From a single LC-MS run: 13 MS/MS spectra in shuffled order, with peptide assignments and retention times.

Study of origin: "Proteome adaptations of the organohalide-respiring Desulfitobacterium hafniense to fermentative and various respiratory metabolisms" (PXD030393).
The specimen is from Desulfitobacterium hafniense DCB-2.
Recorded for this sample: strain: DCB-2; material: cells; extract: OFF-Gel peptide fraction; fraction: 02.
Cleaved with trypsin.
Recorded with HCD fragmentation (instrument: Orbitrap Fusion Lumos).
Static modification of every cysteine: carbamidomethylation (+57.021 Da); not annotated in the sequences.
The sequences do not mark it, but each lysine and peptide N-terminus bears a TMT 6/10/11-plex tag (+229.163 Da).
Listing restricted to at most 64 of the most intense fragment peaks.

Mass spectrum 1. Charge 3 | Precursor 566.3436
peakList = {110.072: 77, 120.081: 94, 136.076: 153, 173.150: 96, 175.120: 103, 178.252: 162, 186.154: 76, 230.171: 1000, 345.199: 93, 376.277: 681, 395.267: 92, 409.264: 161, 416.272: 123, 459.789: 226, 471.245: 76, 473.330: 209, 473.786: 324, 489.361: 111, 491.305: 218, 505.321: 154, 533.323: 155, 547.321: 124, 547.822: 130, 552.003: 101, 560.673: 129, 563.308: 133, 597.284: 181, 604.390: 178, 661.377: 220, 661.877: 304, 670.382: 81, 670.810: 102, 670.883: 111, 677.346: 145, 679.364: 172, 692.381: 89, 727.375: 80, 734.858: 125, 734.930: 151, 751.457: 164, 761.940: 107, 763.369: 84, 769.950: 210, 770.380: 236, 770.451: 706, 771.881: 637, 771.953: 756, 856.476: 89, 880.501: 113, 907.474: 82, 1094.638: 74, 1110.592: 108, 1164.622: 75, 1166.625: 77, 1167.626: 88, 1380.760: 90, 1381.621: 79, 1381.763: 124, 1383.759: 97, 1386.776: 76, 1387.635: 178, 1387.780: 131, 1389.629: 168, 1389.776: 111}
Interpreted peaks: {"376.277": "y1 +K", "491.305": "y2 +D", "604.390": "y3 +L", "751.457": "y4 +F", "880.501": "y5 +E", "1110.592": "y7 +TE", "409.264": "b3++ +KTE", "473.786": "b4++ +E", "547.321": "b5++ +F", "661.377": "b7++ +LD", "560.673": "parent-NH3+++", "120.081": "immonium F", "230.171": "intact tag", "547.822": "b5++ M+1", "661.877": "b7++ M+1"}
Shortlist: {"KTEEFLDK": "confident, 99%"}
Retention time: 74.4 min

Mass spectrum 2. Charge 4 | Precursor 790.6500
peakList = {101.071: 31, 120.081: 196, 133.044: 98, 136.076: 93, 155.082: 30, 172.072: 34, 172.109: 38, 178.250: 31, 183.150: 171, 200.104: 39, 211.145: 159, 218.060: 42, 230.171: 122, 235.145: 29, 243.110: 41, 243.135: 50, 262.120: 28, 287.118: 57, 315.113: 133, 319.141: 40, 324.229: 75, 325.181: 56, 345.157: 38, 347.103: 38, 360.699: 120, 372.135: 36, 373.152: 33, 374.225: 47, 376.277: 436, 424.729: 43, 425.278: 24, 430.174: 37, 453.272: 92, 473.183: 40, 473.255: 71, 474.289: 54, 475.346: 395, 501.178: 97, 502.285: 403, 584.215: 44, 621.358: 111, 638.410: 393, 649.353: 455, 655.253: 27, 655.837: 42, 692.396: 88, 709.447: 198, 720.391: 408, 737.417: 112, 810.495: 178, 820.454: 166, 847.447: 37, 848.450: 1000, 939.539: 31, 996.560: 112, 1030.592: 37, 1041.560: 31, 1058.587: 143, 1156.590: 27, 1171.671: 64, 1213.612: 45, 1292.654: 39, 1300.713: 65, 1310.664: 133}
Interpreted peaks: {"376.277": "y1 +K", "475.346": "y2 +V", "638.410": "y3 +Y", "709.447": "y4 +A", "810.495": "y5 +T", "939.539": "y6 +E", "996.560": "y7 +G", "1156.590": "y8 +C", "1213.612": "y9 +G", "1310.664": "y10 +P", "655.837": "y10++", "374.225": "b2 +GS", "502.285": "b3 +Q", "649.353": "b4 +F", "720.391": "b5 +A", "848.450": "b6 +Q", "1058.587": "b8 +PL", "1171.671": "b9 +L", "1300.713": "b10 +E", "1292.654": "y10-H2O", "1041.560": "b8-NH3", "474.289": "a3", "621.358": "a4", "692.396": "a5", "820.454": "a6", "1030.592": "a8", "155.082": "int PG", "172.072": "int NG", "172.109": "int AQ-CO", "183.150": "int PL-CO", "200.104": "int AQ", "211.145": "int PL", "218.060": "int GC", "243.110": "int NGA", "243.135": "int LE", "262.120": "int FN", "315.113": "int CPG", "319.141": "int FNG", "324.229": "int PLL", "347.103": "int CGE", "372.135": "int PGCG", "453.272": "int PLLE", "501.178": "int PGCGE", "101.071": "immonium Q", "120.081": "immonium F", "133.044": "immonium C(cam)", "136.076": "immonium Y", "230.171": "intact tag"}
Shortlist: {"GSQFAQPLLEFNGACPGCGETAYVK": "confident, 99%"}
Retention time: 104.6 min

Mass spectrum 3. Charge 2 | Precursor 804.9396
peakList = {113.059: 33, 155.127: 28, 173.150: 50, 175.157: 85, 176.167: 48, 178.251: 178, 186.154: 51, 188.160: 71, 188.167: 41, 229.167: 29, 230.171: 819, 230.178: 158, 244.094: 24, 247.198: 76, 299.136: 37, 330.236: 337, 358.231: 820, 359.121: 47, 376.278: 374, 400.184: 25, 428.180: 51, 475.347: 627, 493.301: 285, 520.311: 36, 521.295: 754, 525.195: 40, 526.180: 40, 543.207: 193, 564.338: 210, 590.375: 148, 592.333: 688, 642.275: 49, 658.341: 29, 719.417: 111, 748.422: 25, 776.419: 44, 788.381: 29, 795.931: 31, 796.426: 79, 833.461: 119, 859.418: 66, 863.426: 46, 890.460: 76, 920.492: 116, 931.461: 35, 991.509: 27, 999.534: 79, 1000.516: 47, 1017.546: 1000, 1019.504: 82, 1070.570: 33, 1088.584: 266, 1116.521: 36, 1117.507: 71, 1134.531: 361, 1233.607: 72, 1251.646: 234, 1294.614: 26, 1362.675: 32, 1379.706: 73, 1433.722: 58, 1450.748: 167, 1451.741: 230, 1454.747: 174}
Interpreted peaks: {"376.278": "y1 +K", "475.347": "y2 +V", "590.375": "y3 +D", "719.417": "y4 +E", "833.461": "y5 +N", "920.492": "y6 +S", "1017.546": "y7 +P", "1088.584": "y8 +A", "1251.646": "y9 +Y", "358.231": "b1 +Q", "521.295": "b2 +Y", "592.333": "b3 +A", "776.419": "b5 +PS", "890.460": "b6 +N", "1019.504": "b7 +E", "1134.531": "b8 +D", "1233.607": "b9 +V", "999.534": "y7-H2O", "1000.516": "y7-NH3", "1070.570": "y8-H2O", "1116.521": "b8-H2O", "1117.507": "b8-NH3", "330.236": "a1", "493.301": "a2", "564.338": "a3", "748.422": "a5", "991.509": "a7", "795.931": "parent-H2O++", "796.426": "parent-NH3++", "244.094": "int NE", "299.136": "int PSN", "359.121": "int NED", "428.180": "int PSNE", "543.207": "int PSNED", "642.275": "int PSNEDV", "230.171": "intact tag"}
Shortlist: {"QYAPSNEDVK": "confident, 99%"}
Retention time: 62.6 min

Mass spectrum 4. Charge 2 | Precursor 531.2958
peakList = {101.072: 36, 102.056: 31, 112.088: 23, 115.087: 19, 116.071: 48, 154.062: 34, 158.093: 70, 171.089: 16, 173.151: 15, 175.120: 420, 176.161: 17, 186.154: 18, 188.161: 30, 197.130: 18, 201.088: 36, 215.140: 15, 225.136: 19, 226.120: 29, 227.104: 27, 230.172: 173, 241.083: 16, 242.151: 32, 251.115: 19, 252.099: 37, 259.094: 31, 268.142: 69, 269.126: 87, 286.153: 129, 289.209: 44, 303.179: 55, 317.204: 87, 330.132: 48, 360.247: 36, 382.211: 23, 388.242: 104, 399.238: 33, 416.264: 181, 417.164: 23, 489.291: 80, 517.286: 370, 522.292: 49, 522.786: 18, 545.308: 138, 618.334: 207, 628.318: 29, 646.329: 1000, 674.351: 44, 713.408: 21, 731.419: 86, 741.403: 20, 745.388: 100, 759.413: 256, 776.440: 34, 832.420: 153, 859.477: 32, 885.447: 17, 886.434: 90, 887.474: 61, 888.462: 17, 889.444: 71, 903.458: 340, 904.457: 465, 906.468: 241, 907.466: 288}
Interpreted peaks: {"175.120": "y1 +R", "303.179": "y2 +Q", "416.264": "y3 +I", "545.308": "y4 +E", "674.351": "y5 +E", "745.388": "y6 +A", "317.204": "b1 +S", "388.242": "b2 +A", "517.286": "b3 +E", "646.329": "b4 +E", "759.413": "b5 +I", "887.474": "b6 +Q", "158.093": "y1-NH3", "286.153": "y2-NH3", "399.238": "y3-NH3", "628.318": "b4-H2O", "741.403": "b5-H2O", "289.209": "a1", "360.247": "a2", "489.291": "a3", "618.334": "a4", "731.419": "a5", "859.477": "a6", "522.292": "parent-H2O++", "522.786": "parent-NH3++", "201.088": "int AE", "241.083": "int EE-H2O", "242.151": "int IQ", "259.094": "int EE", "330.132": "int AEE", "101.072": "immonium Q", "102.056": "immonium E", "112.088": "immonium R-NH3", "230.172": "intact tag"}
Shortlist: {"SAEEIQR": "confident, 99%"}
Retention time: 46.6 min

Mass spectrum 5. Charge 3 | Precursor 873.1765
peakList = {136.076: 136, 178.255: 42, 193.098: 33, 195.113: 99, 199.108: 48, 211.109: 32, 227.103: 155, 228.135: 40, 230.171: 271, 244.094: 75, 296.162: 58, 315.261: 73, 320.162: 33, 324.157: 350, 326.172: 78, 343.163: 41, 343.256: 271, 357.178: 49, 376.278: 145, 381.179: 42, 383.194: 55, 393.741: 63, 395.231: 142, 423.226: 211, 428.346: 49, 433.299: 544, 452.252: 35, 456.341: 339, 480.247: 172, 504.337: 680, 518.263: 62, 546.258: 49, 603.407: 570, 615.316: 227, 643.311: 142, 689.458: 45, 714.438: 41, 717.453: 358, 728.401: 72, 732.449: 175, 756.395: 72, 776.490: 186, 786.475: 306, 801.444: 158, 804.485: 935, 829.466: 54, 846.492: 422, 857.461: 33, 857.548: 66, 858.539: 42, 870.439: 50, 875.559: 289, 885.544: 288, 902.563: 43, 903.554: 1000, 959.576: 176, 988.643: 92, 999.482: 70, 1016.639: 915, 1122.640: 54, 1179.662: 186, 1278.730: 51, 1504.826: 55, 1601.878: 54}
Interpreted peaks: {"376.278": "y1 +K", "433.299": "y2 +G", "504.337": "y3 +A", "732.449": "y5 +EV", "846.492": "y6 +N", "959.576": "y7 +I", "1122.640": "y8 +Y", "1179.662": "y9 +G", "1278.730": "y10 +V", "1504.826": "y12 +PE", "1601.878": "y13 +P", "801.444": "y13++", "343.256": "b1 +L", "456.341": "b2 +I", "603.407": "b3 +F", "717.453": "b4 +N", "804.485": "b5 +S", "903.554": "b6 +V", "1016.639": "b7 +I", "714.438": "y5-H2O", "829.466": "y6-NH3", "786.475": "b5-H2O", "885.544": "b6-H2O", "315.261": "a1", "428.346": "a2", "689.458": "a4", "776.490": "a5", "875.559": "a6", "988.643": "a7", "195.113": "int PP", "199.108": "int PE-CO", "227.103": "int PE", "228.135": "int IN", "244.094": "int NE", "320.162": "int VGY", "324.157": "int PPE", "326.172": "int PEV", "343.163": "int NEV", "357.178": "int INE", "383.194": "int PEVG", "423.226": "int PPEV", "480.247": "int PPEVG", "546.258": "int PEVGY", "643.311": "int PPEVGY", "136.076": "immonium Y", "230.171": "intact tag"}
Shortlist: {"LIFNSVIPPEVGYINEVAGK": "confident, 99%"}
Retention time: 123.5 min

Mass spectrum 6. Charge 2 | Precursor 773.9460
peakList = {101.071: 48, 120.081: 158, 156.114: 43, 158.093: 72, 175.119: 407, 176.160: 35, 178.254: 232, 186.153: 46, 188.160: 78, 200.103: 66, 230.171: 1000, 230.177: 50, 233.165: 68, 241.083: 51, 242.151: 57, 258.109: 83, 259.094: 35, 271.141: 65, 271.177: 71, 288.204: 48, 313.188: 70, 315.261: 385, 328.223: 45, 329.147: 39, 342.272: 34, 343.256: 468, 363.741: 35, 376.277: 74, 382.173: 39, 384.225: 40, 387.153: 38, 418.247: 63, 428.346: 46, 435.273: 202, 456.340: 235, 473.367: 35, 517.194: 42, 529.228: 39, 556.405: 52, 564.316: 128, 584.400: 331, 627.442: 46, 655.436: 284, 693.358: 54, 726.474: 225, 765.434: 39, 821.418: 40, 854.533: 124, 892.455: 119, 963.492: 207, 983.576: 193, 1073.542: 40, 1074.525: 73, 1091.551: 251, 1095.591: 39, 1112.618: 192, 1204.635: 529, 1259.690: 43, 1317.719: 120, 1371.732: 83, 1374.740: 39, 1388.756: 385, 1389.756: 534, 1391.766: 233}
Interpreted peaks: {"175.119": "y1 +R", "288.204": "y2 +L", "435.273": "y3 +F", "564.316": "y4 +E", "693.358": "y5 +E", "821.418": "y6 +Q", "892.455": "y7 +A", "963.492": "y8 +A", "1091.551": "y9 +Q", "1204.635": "y10 +L", "343.256": "b1 +I", "456.340": "b2 +L", "584.400": "b3 +Q", "655.436": "b4 +A", "726.474": "b5 +A", "854.533": "b6 +Q", "983.576": "b7 +E", "1112.618": "b8 +E", "1259.690": "b9 +F", "158.093": "y1-NH3", "271.177": "y2-NH3", "418.247": "y3-NH3", "1073.542": "y9-H2O", "1074.525": "y9-NH3", "1095.591": "b8-NH3", "315.261": "a1", "428.346": "a2", "556.405": "a3", "627.442": "a4", "765.434": "parent-NH3++", "200.103": "int QA", "241.083": "int EE-H2O", "242.151": "int LQ", "258.109": "int QE", "259.094": "int EE", "271.141": "int QAA", "313.188": "int LQA", "329.147": "int AQE", "384.225": "int LQAA", "387.153": "int QEE", "101.071": "immonium Q", "120.081": "immonium F", "230.171": "intact tag"}
Shortlist: {"ILQAAQEEFLR": "confident, 99%"}
Retention time: 104.3 min

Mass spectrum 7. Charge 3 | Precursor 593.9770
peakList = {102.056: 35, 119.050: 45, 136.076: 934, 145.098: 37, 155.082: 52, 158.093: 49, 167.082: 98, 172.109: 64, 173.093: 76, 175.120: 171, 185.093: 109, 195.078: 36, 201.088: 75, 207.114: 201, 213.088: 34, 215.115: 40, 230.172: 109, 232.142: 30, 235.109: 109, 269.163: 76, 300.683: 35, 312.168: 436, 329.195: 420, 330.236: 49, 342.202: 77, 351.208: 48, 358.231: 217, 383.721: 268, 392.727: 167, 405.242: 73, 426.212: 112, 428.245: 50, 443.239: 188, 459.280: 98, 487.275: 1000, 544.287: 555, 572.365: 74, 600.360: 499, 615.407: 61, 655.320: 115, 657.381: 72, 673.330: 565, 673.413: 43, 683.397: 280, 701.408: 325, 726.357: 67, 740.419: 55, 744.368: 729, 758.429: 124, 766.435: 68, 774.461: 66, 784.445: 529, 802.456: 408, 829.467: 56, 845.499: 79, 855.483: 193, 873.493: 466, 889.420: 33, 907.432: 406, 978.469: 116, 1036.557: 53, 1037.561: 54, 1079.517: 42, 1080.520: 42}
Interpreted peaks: {"175.120": "y1 +R", "232.142": "y2 +G", "329.195": "y3 +P", "443.239": "y4 +N", "544.287": "y5 +T", "673.330": "y6 +E", "744.368": "y7 +A", "907.432": "y8 +Y", "978.469": "y9 +A", "1079.517": "y10 +T", "358.231": "b1 +Q", "487.275": "b2 +E", "600.360": "b3 +L", "701.408": "b4 +T", "802.456": "b5 +T", "873.493": "b6 +A", "1036.557": "b7 +Y", "158.093": "y1-NH3", "215.115": "y2-NH3", "312.168": "y3-NH3", "426.212": "y4-NH3", "655.320": "y6-H2O", "726.357": "y7-H2O", "889.420": "y8-H2O", "683.397": "b4-H2O", "784.445": "b5-H2O", "855.483": "b6-H2O", "330.236": "a1", "459.280": "a2", "572.365": "a3", "673.413": "a4", "774.461": "a5", "845.499": "a6", "145.098": "int TA-CO", "155.082": "int PG", "173.093": "int TA", "201.088": "int AE", "207.114": "int AY-CO", "235.109": "int AY", "102.056": "immonium E", "136.076": "immonium Y", "230.172": "intact tag", "1037.561": "b7 M+1", "1080.520": "y10 M+1"}
Shortlist: {"QELTTAYAETNPGR": "confident, 99%"}
Retention time: 68.7 min

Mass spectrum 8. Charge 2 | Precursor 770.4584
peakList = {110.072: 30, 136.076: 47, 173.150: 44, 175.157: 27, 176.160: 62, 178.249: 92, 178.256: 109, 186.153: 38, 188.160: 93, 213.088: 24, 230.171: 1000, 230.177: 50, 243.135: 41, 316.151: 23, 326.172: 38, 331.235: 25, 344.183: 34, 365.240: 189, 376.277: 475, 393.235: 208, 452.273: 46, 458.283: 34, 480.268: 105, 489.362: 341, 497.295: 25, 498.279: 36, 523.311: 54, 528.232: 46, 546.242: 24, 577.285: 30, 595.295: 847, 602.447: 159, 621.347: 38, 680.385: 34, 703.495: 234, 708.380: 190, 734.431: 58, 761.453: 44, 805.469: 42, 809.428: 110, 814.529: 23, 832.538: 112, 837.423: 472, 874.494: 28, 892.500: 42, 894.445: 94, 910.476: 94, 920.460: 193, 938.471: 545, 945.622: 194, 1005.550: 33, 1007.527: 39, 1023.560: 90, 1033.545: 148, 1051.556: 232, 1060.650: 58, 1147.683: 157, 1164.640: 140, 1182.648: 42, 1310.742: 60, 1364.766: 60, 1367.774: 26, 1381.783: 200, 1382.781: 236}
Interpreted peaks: {"376.277": "y1 +K", "489.362": "y2 +I", "602.447": "y3 +I", "703.495": "y4 +T", "832.538": "y5 +E", "945.622": "y6 +L", "1060.650": "y7 +D", "1147.683": "y8 +S", "393.235": "b1 +Y", "480.268": "b2 +S", "595.295": "b3 +D", "708.380": "b4 +L", "837.423": "b5 +E", "938.471": "b6 +T", "1051.556": "b7 +I", "1164.640": "b8 +I", "814.529": "y5-H2O", "577.285": "b3-H2O", "920.460": "b6-H2O", "1033.545": "b7-H2O", "365.240": "a1", "452.273": "a2", "680.385": "a4", "809.428": "a5", "910.476": "a6", "1023.560": "a7", "761.453": "parent-H2O++", "243.135": "int LE", "316.151": "int SDL", "326.172": "int LET-H2O", "344.183": "int LET", "136.076": "immonium Y", "230.171": "intact tag"}
Shortlist: {"YSDLETIIK": "confident, 99%"}
Retention time: 96.8 min

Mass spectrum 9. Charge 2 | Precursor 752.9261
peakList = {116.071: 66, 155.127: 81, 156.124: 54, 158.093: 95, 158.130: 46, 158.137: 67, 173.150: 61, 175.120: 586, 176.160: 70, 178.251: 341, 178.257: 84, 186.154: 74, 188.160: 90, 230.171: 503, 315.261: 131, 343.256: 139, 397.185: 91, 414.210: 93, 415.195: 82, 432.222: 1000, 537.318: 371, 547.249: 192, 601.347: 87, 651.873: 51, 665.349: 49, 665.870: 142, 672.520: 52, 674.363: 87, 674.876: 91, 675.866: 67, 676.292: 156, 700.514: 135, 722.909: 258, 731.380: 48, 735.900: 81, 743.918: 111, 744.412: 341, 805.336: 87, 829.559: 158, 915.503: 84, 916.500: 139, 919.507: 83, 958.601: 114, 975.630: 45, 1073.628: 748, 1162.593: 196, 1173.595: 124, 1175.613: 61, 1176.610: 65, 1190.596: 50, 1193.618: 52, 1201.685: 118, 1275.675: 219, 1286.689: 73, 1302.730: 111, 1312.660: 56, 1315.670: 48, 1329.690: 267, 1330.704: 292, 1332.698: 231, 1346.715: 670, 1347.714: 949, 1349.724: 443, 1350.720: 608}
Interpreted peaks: {"175.120": "y1 +R", "432.222": "y3 +QE", "547.249": "y4 +D", "676.292": "y5 +E", "805.336": "y6 +E", "1162.593": "y7 +K", "343.256": "b1 +I", "700.514": "b2 +K", "829.559": "b3 +E", "958.601": "b4 +E", "1073.628": "b5 +D", "537.318": "b5++", "1201.685": "b6 +Q", "601.347": "b6++", "665.870": "b7++ +E", "158.093": "y1-NH3", "414.210": "y3-H2O", "415.195": "y3-NH3", "315.261": "a1", "672.520": "a2", "743.918": "parent-H2O++", "744.412": "parent-NH3++", "731.380": "int KEED", "230.171": "intact tag"}
Shortlist: {"IKEEDQER": "confident, 99%"}
Retention time: 51.0 min

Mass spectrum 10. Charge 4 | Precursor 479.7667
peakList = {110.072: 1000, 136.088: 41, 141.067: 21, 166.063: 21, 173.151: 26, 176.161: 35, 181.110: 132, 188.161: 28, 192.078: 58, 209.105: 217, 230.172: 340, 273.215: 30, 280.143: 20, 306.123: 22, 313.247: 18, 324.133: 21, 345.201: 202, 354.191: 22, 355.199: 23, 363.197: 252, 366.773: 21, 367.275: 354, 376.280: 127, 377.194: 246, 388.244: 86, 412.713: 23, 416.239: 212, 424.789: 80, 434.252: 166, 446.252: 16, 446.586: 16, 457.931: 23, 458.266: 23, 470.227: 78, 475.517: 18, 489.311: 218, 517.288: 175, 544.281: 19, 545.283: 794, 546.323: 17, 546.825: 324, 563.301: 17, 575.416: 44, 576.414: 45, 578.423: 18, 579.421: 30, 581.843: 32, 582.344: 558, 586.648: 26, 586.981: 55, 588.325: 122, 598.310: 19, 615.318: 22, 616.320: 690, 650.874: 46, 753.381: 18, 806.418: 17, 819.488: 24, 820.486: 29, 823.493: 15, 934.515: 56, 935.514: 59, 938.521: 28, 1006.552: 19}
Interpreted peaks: {"376.280": "y1 +K", "367.275": "y2++ +K", "424.789": "y3++ +D", "489.311": "y4++ +E", "546.825": "y5++ +D", "582.344": "y6++ +A", "650.874": "y7++ +H", "434.252": "y7+++", "457.931": "y8+++ +A", "345.201": "b1 +D", "416.239": "b2 +A", "545.283": "b3 +E", "616.320": "b4 +A", "753.381": "b5 +H", "377.194": "b5++", "412.713": "b6++ +A", "470.227": "b7++ +D", "598.310": "b4-H2O", "388.244": "a2", "517.288": "a3", "588.325": "a4", "475.517": "parent-NH3++++", "181.110": "int AH-CO", "209.105": "int AH", "280.143": "int AHA", "324.133": "int HAD", "110.072": "immonium H", "230.172": "intact tag", "458.266": "y8+++ M+1"}
Shortlist: {"DAEAHADEDKK": "confident, 99%"}
Retention time: 47.9 min

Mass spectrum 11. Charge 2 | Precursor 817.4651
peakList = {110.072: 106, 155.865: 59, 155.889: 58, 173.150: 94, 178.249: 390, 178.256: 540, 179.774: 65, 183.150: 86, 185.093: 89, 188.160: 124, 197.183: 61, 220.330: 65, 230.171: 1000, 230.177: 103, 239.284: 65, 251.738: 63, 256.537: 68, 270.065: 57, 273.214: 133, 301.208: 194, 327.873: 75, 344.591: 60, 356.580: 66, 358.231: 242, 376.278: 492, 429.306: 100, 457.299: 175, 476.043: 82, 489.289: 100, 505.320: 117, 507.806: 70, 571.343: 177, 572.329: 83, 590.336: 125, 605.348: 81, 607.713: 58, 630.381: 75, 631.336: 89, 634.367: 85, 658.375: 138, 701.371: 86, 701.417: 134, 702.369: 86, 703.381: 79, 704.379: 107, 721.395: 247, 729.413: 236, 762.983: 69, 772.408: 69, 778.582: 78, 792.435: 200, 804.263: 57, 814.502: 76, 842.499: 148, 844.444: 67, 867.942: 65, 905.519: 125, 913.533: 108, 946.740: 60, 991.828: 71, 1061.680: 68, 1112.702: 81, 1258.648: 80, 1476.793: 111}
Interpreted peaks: {"376.278": "y1 +K", "505.320": "y2 +E", "634.367": "y3 +E", "721.395": "y4 +S", "792.435": "y5 +A", "905.519": "y6 +L", "301.208": "b1 +A", "358.231": "b2 +G", "457.299": "b3 +V", "571.343": "b4 +N", "658.375": "b5 +S", "729.413": "b6 +A", "842.499": "b7 +L", "913.533": "b8 +A", "1258.648": "b11 +SEE", "703.381": "y4-H2O", "273.214": "a1", "429.306": "a3", "630.381": "a5", "701.417": "a6", "814.502": "a7", "230.171": "intact tag"}
Shortlist: {"AGVNSALASEEK": "confident, 99%"}
Retention time: 68.9 min

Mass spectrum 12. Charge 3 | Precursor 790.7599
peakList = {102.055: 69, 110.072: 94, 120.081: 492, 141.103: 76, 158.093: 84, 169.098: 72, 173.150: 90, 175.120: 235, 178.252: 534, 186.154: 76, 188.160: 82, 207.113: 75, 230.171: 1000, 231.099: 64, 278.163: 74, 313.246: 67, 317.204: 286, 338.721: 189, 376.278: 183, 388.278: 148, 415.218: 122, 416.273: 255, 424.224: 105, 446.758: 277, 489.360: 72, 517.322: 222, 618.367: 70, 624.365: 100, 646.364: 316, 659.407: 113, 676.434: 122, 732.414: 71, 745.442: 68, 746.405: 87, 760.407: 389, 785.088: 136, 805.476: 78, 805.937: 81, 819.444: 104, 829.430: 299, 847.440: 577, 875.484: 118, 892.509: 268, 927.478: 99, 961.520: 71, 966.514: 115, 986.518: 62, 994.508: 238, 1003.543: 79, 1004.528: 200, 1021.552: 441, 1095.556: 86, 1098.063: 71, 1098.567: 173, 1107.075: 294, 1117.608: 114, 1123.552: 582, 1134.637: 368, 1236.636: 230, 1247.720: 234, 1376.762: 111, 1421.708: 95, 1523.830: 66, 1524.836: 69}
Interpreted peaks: {"175.120": "y1 +R", "676.434": "y4 +SGK", "338.721": "y4++", "805.476": "y5 +E", "892.509": "y6 +S", "446.758": "y6++", "1021.552": "y7 +E", "1134.637": "y8 +I", "1247.720": "y9 +L", "624.365": "y9++", "1376.762": "y10 +E", "1523.830": "y11 +F", "805.937": "y12++ +S", "927.478": "y14++ +EN", "317.204": "b1 +S", "416.273": "b2 +V", "517.322": "b3 +T", "646.364": "b4 +E", "760.407": "b5 +N", "847.440": "b6 +S", "994.508": "b7 +F", "1123.552": "b8 +E", "1236.636": "b9 +L", "158.093": "y1-NH3", "659.407": "y4-NH3", "875.484": "y6-NH3", "1003.543": "y7-H2O", "1004.528": "y7-NH3", "1117.608": "y8-NH3", "829.430": "b6-H2O", "388.278": "a2", "618.367": "a4", "732.414": "a5", "819.444": "a6", "966.514": "a7", "1095.556": "a8", "785.088": "parent-NH3+++", "231.099": "int TE", "102.055": "immonium E", "120.081": "immonium F", "230.171": "intact tag", "1524.836": "y11 M+1"}
Shortlist: {"SVTENSFELIESESGKR": "confident, 99%"}
Retention time: 87.5 min

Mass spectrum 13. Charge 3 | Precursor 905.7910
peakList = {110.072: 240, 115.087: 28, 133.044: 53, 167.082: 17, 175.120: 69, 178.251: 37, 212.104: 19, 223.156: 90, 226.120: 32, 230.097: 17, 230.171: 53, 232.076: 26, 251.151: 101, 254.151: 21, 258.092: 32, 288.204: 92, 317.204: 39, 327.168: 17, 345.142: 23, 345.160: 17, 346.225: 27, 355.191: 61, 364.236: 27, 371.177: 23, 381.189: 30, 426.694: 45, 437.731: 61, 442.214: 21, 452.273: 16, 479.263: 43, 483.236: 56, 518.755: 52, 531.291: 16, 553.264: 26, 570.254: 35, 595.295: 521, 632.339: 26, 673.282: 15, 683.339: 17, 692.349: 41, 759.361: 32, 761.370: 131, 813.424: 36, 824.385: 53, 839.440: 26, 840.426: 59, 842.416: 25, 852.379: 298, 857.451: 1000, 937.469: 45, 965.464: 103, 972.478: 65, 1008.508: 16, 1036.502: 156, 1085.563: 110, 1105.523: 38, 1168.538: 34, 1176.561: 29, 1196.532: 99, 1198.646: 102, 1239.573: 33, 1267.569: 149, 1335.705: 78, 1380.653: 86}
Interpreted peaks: {"175.120": "y1 +R", "288.204": "y2 +I", "531.291": "y4 +NE", "632.339": "y5 +T", "857.451": "y7 +PQ", "972.478": "y8 +D", "1085.563": "y9 +I", "1198.646": "y10 +L", "1335.705": "y11 +H", "840.426": "y14++ +CAI", "317.204": "b1 +S", "595.295": "b3 +YD", "692.349": "b4 +P", "852.379": "b5 +C", "965.464": "b6 +L", "1036.502": "b7 +A", "1196.532": "b8 +C", "1267.569": "b9 +A", "1380.653": "b10 +I", "759.361": "b11++ +H", "839.440": "y7-H2O", "452.273": "a2", "824.385": "a5", "937.469": "a6", "1008.508": "a7", "1168.538": "a8", "1239.573": "a9", "223.156": "int IH-CO", "226.120": "int PQ", "230.097": "int PC-CO", "232.076": "int AC", "251.151": "int IH", "258.092": "int PC", "327.168": "int PQT", "345.142": "int TNE", "345.160": "int CLA", "364.236": "int IHL", "371.177": "int PCL", "442.214": "int PCLA", "479.263": "int HLID", "570.254": "int PQTNE", "673.282": "int PCLACA", "683.339": "int PQTNEI", "110.072": "immonium H", "133.044": "immonium C(cam)", "230.171": "intact tag"}
Shortlist: {"SYDPCLACAIHLIDPQTNEIR": "confident, 99%"}
Retention time: 106.4 min